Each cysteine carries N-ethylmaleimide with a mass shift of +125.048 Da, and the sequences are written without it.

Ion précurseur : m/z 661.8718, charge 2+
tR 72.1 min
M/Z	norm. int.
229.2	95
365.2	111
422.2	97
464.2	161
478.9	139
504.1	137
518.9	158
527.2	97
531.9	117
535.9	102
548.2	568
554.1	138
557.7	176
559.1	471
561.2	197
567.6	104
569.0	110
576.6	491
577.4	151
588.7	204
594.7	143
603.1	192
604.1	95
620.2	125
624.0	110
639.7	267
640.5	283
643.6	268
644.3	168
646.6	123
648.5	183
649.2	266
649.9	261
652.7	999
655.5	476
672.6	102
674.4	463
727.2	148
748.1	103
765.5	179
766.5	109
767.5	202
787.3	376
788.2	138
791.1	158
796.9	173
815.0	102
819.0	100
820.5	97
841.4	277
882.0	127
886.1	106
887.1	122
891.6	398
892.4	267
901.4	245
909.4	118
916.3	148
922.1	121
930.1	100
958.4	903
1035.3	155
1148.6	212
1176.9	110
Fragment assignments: 652.7: precursor-H2O²⁺, 958.4: y9, 548.2: y10²⁺, 576.6: y11²⁺, 674.4: y6, 787.3: y7, 649.2: b7, 901.4: y8, 1148.6: b12, 603.1: y5, 791.1: b9, 1035.3: b11, 788.2: y7+i, 365.2: b4, 422.2: b5, 604.1: y5+i
ID: GIGHGNLAAMLLR (99%)
Chemical formula: C57H99N19O15S
Monoisotopic mass: 1321.7289 Da
Error: +0.1 ppm
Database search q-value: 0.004
Precursor neutral mass: 1321.729 Da
Cleavage: one end was not made by the enzyme

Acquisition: Protease used: trypsin. Instrument and fragmentation method: Orbitrap Fusion Lumos, CID. The fragment scans are low resolution (about ±0.5 m/z).